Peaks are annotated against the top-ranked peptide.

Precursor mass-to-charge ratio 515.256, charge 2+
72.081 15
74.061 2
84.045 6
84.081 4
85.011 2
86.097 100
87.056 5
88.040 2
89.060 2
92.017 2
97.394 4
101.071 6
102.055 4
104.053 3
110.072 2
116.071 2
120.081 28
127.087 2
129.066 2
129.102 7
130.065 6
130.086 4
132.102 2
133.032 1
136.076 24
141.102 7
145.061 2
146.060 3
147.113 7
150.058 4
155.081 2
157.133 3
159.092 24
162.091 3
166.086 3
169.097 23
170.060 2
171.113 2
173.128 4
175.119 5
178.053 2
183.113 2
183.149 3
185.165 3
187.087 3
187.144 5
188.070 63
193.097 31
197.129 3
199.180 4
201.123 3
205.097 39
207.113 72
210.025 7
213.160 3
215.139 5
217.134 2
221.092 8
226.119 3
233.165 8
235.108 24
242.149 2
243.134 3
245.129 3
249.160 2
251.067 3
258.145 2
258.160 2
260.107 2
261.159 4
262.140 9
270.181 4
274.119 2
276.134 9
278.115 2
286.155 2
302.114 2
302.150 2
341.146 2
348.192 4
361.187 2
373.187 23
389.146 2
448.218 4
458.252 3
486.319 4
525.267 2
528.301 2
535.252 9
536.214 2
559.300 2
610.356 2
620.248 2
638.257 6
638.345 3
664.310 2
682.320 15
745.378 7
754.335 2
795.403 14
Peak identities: y1 = 147.113; y2 = 262.140; y3 = 448.218; y4 = 535.252; y5 = 682.320; y6 = 795.403; b2 = 235.108; b3 = 348.192; y1-H2O = 129.102; y1-NH3 = 130.086; y5-H2O = 664.310; a2 = 207.113; int(SWD) = 389.146; int(FSWD) = 536.214; K-NH3 immonium = 84.081; L/I immonium = 86.097; D immonium = 88.040; F immonium = 120.081; W immonium = 159.092
Top candidate: SFIFSWDK
Conf.: 0.99
PTMs: none
Chemical formula: C51H68N10O13
Matched intensity: 42%
Residues whose order the peaks leave open: S1-F2

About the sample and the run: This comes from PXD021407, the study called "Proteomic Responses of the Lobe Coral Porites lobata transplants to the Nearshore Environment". The sample was sourced from Porites lobata. The protease used was trypsin. How were the spectra acquired? On Q Exactive, using HCD.